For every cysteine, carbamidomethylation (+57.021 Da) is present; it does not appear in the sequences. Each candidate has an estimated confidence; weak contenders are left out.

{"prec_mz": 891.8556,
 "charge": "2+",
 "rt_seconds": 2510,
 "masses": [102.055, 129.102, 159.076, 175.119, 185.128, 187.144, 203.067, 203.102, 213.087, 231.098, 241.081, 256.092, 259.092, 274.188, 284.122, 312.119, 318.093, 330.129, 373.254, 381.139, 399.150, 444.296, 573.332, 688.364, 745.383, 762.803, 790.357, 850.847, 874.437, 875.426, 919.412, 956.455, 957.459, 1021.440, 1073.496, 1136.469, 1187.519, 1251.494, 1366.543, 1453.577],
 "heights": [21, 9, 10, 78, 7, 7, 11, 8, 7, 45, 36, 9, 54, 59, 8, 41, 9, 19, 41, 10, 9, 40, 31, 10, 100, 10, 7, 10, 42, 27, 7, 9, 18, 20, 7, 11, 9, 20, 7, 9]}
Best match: EEASDDDM[+15.9949]EGDEAVVR [99%]
Modifications: oxidation on M8
Chemical formula: C68H107N19O35S
Error: +3.9 ppm
Share of listed intensity explained: 83%
Protein match: U5 small nuclear ribonucleoprotein 200 kDa helicase (SNRNP200, O75643)
Protein's organism: Homo sapiens
Observed mass: 1781.697 Da
Order taken from the database: D7-M8
Assigned peaks:
a(1) 102.055
internal-AS 159.076
y(1) 175.119
internal-SD 203.067
a(2) 231.098
b(2)-H2O 241.081
b(2) 259.092
y(2) 274.188
b(3)-H2O 312.119
internal-SDD 318.093
b(3) 330.129
y(3) 373.254
b(4)-H2O 399.150
y(4) 444.296
y(5) 573.332
y(6) 688.364
y(7) 745.383
y(14)^2+ 762.803
y(8) 874.437
y(9)-CH4SO 957.459
y(10) 1136.469
y(11)-CH4SO 1187.519
y(11) 1251.494
y(12) 1366.543
y(13) 1453.577

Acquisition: The sample was obtained from Homo sapiens. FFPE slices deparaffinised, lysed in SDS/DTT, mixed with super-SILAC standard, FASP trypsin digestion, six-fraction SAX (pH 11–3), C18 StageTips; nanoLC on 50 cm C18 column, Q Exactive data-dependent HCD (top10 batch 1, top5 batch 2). Recorded for this sample: material: formalin-fixed paraffin-embedded tumor tissue; clinical group: diffuse large B-cell lymphoma; mixed: patient tumor and super-SILAC cell line standard; extract: tryptic peptides, strong anion exchange fractionation. Protease: trypsin. Dissociation method: HCD.